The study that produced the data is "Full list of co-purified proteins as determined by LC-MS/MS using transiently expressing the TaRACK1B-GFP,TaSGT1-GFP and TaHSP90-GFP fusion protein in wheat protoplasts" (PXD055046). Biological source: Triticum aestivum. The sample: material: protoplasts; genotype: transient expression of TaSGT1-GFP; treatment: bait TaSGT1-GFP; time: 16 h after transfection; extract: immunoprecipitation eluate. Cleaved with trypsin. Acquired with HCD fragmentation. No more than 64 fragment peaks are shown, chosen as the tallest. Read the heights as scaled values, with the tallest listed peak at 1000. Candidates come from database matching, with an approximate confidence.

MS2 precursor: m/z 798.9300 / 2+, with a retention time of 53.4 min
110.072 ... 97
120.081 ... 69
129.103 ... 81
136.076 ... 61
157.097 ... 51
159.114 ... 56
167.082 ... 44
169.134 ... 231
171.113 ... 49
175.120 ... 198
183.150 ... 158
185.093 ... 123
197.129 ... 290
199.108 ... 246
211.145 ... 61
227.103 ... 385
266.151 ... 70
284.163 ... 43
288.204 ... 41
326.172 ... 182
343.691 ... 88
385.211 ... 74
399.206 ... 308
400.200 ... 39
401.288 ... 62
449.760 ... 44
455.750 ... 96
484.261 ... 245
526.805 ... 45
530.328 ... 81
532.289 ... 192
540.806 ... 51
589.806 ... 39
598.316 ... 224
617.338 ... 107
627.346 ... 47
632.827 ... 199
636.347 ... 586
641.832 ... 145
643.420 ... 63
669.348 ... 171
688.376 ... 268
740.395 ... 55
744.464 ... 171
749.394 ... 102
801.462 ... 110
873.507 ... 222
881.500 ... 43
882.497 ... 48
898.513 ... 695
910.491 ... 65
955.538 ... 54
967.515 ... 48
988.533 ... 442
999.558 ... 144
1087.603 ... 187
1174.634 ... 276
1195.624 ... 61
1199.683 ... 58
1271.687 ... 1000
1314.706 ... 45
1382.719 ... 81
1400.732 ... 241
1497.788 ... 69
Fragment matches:
y11 1271.687
y11 2+ 636.347
y8 988.533
int PE 227.103
b2 197.129
y10 1174.634
int PE-CO 199.108
y12 1400.732
a2 169.134
y7 873.507
y1 175.120
y9 1087.603
b3 326.172
y6 744.464
int PS 185.093
y13 2+ 749.394
y4 530.328
y12-H2O 1382.719
int PSV-H2O 266.151
y13 1497.788
y5 643.420
y3 401.288
y13-H2O 2+ 740.395
int PS-CO 157.097
y11-H2O 2+ 627.346
int PS-H2O 167.082
int PSV 284.163
y2 288.204
Top candidate: VPEPSVDETIEILR 0.99
Modified residues: none
Intensity explained: 56%
Cleavages seen: 13 of 13
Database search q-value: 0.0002
Measured neutral mass: 1595.845 Da
Likely also present: RLFDHQLGLDSLTPIASIQNR [z=3] - b4 532.289, y5 617.338, b5 669.348, y6 688.376, y7 801.462, y8 898.513, b7 910.491, b8 967.515, y9 999.558, b10 1195.624, y11 1199.683, y12 1314.706